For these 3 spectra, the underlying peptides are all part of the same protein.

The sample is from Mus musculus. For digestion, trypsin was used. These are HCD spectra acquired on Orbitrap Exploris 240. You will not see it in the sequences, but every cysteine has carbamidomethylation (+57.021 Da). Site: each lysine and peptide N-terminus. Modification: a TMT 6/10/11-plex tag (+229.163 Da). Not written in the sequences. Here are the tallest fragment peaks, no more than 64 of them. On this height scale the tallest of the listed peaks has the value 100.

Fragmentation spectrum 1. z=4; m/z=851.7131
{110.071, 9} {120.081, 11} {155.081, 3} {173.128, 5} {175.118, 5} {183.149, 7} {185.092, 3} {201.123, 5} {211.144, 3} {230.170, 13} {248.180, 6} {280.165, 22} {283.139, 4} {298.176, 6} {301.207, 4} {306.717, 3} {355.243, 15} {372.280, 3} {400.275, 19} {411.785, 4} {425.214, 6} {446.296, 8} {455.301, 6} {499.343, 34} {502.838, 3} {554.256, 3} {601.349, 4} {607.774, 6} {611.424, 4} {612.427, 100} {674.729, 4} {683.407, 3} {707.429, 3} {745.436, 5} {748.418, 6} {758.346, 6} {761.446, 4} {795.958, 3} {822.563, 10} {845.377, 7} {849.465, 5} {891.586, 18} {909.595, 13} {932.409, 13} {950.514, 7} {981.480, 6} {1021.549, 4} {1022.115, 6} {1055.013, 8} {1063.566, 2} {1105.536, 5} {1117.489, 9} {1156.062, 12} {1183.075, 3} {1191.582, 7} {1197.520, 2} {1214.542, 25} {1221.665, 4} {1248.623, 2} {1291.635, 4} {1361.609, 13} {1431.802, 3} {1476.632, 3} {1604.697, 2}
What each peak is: [(175.118, "y1"), (425.214, "y3"), (554.256, "y4"), (758.346, "y6"), (845.377, "y7"), (932.409, "y8"), (1117.489, "y10"), (1214.542, "y11"), (607.774, "y11^2"), (1361.609, "y12"), (1476.632, "y13"), (1604.697, "y14"), (981.480, "y15^2"), (1055.013, "y16^2"), (1105.536, "y17^2"), (1156.062, "y18^2"), (1191.582, "y19^2"), (1291.635, "y21^2"), (301.207, "b1"), (400.275, "b2"), (499.343, "b3"), (612.427, "b4"), (822.563, "b6"), (909.595, "b7"), (1022.115, "b15^2"), (1197.520, "y11-NH3"), (1183.075, "y19-NH3^2"), (891.586, "b7-H2O"), (372.280, "a2"), (155.081, "internal PG"), (173.128, "internal IS-CO"), (183.149, "internal LP-CO"), (201.123, "internal IS"), (211.144, "internal LP"), (280.165, "internal PIS-H2O"), (283.139, "internal PGQ"), (298.176, "internal PIS"), (601.349, "internal KQD"), (707.429, "internal TTFK"), (748.418, "internal FKQD"), (120.081, "immonium F"), (230.170, "intact tag")]
Peptide call: AVVLPISLATTFKQDFPGQSSGFEYSR
Probability: 0.99
Lower-ranked matches: -

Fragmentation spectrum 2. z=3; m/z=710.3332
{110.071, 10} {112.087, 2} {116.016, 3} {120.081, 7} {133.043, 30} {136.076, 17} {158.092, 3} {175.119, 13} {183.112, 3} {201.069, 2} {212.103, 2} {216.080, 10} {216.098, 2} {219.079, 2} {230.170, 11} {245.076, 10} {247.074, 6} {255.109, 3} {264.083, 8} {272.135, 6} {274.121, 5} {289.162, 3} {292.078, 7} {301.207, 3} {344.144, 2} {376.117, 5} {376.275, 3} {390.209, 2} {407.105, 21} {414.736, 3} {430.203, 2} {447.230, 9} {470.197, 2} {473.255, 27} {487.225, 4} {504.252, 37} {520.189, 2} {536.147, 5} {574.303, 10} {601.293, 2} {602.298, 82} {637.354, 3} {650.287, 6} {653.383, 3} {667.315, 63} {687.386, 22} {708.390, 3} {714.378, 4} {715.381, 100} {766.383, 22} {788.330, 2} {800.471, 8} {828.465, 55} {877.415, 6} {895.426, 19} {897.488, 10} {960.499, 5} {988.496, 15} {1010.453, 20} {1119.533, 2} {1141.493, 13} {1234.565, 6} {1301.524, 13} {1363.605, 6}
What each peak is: [(175.119, "y1"), (289.162, "y2"), (390.209, "y3"), (447.230, "y4"), (504.252, "y5"), (667.315, "y6"), (766.383, "y7"), (895.426, "y8"), (1010.453, "y9"), (1141.493, "y10"), (1301.524, "y11"), (301.207, "b1"), (473.255, "b3"), (602.298, "b4"), (715.381, "b5"), (828.465, "b6"), (988.496, "b7"), (1119.533, "b8"), (1234.565, "b9"), (1363.605, "b10"), (158.092, "y1-NH3"), (272.135, "y2-NH3"), (430.203, "y4-NH3"), (487.225, "y5-NH3"), (650.287, "y6-NH3"), (877.415, "y8-H2O"), (574.303, "a4"), (687.386, "a5"), (800.471, "a6"), (960.499, "a7"), (216.098, "internal TN"), (219.079, "internal MD-CO"), (245.076, "internal DE"), (247.074, "internal MD"), (264.083, "internal CM-CO"), (274.121, "internal IC"), (292.078, "internal CM"), (344.144, "internal DEV"), (376.117, "internal MDE"), (407.105, "internal CMD"), (520.189, "internal ICMD"), (536.147, "internal CMDE"), (112.087, "immonium R-NH3"), (133.043, "immonium C(cam)"), (136.076, "immonium Y"), (230.170, "intact tag")]
Peptide call: AGDEIICMDEVYGGTNR
Probability: 0.99
Lower-ranked matches: -

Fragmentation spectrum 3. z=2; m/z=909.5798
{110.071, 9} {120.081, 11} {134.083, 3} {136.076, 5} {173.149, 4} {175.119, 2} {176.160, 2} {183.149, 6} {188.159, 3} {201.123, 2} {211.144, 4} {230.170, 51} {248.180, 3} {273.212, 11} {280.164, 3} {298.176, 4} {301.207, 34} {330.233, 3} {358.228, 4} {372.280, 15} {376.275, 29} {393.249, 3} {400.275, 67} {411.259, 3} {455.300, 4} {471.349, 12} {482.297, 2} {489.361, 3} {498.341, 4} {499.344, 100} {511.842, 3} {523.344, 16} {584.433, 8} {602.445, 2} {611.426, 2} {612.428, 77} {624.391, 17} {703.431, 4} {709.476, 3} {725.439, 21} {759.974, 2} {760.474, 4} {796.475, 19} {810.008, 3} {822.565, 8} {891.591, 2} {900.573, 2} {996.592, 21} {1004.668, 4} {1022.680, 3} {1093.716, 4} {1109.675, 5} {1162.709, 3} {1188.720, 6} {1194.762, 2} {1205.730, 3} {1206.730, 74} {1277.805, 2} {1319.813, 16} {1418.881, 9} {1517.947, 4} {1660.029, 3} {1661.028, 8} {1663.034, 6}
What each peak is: [(376.275, "y1"), (523.344, "y2"), (624.391, "y3"), (725.439, "y4"), (796.475, "y5"), (996.592, "y7"), (1109.675, "y8"), (1206.730, "y9"), (1319.813, "y10"), (1418.881, "y11"), (1517.947, "y12"), (301.207, "b1"), (400.275, "b2"), (499.344, "b3"), (612.428, "b4"), (709.476, "b5"), (822.565, "b6"), (1022.680, "b8"), (1093.716, "b9"), (1194.762, "b10"), (1188.720, "y9-H2O"), (891.591, "b7-H2O"), (1004.668, "b8-H2O"), (1277.805, "b11-H2O"), (273.212, "a1"), (372.280, "a2"), (471.349, "a3"), (584.433, "a4"), (900.573, "parent-H2O^2"), (183.149, "internal LP-CO"), (201.123, "internal IS"), (211.144, "internal LP"), (280.164, "internal PIS-H2O"), (298.176, "internal PIS"), (411.259, "internal LPIS"), (482.297, "internal PISLA"), (120.081, "immonium F"), (230.170, "intact tag")]
Peptide call: AVVLPISLATTFK
Probability: 0.99
Lower-ranked matches: -

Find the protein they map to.
Cystathionine gamma-lyase (Cth, Q8VCN5).

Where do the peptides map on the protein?
AVVLPISLATTFK (35-47), AVVLPISLATTFKQDFPGQSSGFEYSR (35-61), AGDEIICMDEVYGGTNR (102-118).

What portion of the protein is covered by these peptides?
Coverage 11% (44/398 residues).